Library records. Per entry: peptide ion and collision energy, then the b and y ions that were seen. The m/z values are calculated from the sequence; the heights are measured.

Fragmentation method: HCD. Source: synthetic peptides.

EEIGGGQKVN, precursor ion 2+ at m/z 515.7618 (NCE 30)
659.35 : 999 "y7" / 259.09 : 669 "b2" / 133.06 : 380 "y1" / 772.43 : 310 "y8" / 602.33 : 250 "y6" /
386.72 : 190 "y8++" / 360.22 : 100 "y3" / 545.30 : 100 "y5" / 898.46 : 70 "b9" / 232.13 : 50 "y2" /
330.18 : 50 "y7++" / 372.18 : 40 "b3" / 488.28 : 40 "y4" / 799.39 : 30 "b8" / 273.16 : 20 "y5++" /
671.30 : 20 "b7" / 901.47 : 20 "y9" / 301.67 : 10 "y6++"

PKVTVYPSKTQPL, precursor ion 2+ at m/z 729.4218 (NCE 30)
229.15 : 999 "y2" / 226.15 : 519 "b2" / 770.44 : 450 "y7" / 933.50 : 420 "y8" / 325.22 : 380 "b3" /
1229.69 : 320 "b11" / 525.34 : 290 "b5" / 688.40 : 260 "b6" / 1133.62 : 210 "y10" / 1232.69 : 130 "y11" /
426.27 : 120 "b4" / 615.35 : 110 "b11++" / 357.21 : 100 "y3" / 663.87 : 60 "b12++" / 586.36 : 50 "y5" /
680.90 : 50 "y12++" / 1032.57 : 50 "y9" / 132.10 : 40 "y1" / 673.39 : 30 "y6" / 1000.58 : 30 "b9"

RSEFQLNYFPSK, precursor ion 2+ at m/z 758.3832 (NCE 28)
331.20 : 999 "y3" / 1185.57 : 819 "b9" / 1038.50 : 270 "b8" / 875.44 : 220 "b7" / 478.27 : 140 "y4" /
519.75 : 130 "b8++" / 147.11 : 100 "y1" / 234.14 : 80 "y2" / 520.25 : 80 "b4" / 648.31 : 70 "b5" /
761.39 : 70 "b6" / 438.22 : 60 "b7++" / 641.33 : 40 "y5" / 755.37 : 40 "y6" / 1369.65 : 40 "b11" /
373.18 : 30 "b3" / 381.20 : 20 "b6++" / 868.46 : 10 "y7"

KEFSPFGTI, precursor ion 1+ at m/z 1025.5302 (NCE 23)
534.29 : 999 "y5" / 894.44 : 749 "b8" / 621.32 : 440 "y6" / 736.37 : 380 "b6" / 492.25 : 350 "b4" /
793.39 : 290 "b7" / 768.39 : 280 "y7" / 897.44 : 140 "y8"

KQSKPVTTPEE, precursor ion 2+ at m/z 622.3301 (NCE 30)
374.16 : 999 "y3" / 870.50 : 539 "b8" / 548.80 : 220 "b10++" / 472.29 : 130 "b4" / 475.20 : 130 "y4" /
668.41 : 110 "b6" / 987.50 : 110 "y9" / 772.37 : 100 "y7" / 1115.56 : 80 "y10" / 277.10 : 60 "y2" /
769.46 : 50 "b7" / 148.06 : 40 "y1" / 484.28 : 30 "b9++"

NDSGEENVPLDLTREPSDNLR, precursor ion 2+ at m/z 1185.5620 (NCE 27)
1071.03 : 999 "y19++" / 402.25 : 330 "y3" / 1200.63 : 270 "y10" / 869.96 : 130 "y15++" / 1968.88 : 120 "b18" /
934.48 : 110 "y16++" / 1170.49 : 110 "b11" / 845.33 : 100 "b8" / 701.36 : 90 "y6" / 763.40 : 80 "y13++" /
600.82 : 70 "y10++" / 1669.77 : 60 "b15" / 175.12 : 50 "y1" / 1128.54 : 40 "y20++" / 812.94 : 30 "y14++" /
830.40 : 30 "y7" / 288.20 : 20 "y2" / 1027.51 : 20 "y18++"